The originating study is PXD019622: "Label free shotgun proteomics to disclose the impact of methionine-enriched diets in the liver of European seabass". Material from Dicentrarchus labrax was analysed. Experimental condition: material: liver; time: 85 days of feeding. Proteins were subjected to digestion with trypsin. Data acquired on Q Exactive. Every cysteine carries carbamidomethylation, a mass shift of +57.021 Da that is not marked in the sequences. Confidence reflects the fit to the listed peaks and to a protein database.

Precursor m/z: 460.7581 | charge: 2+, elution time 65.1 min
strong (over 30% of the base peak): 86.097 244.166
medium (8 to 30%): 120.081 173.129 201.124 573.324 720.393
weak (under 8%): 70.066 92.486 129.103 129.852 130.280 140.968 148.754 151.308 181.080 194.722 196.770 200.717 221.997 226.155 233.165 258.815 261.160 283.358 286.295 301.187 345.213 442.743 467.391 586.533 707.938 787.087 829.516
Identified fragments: {"Imm-P": 70.066, "Imm-L/I": 86.097, "Imm-F": 120.081, "y1-H2O": 129.103, "a2": 173.129, "b2": 201.124, "y2-H2O": 226.155, "int(FI-CO)": 233.165, "y2": 244.166, "int(FI)": 261.160, "y3": 345.213, "y5": 573.324, "y6": 720.393}
Putative IDs:
1. LSFIDTPK, near certain
Calculated mass: 919.5015 Da; Precursor error: +0.2 ppm; Cleavages seen: 4 of 7; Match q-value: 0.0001; Measured neutral mass: 919.502 Da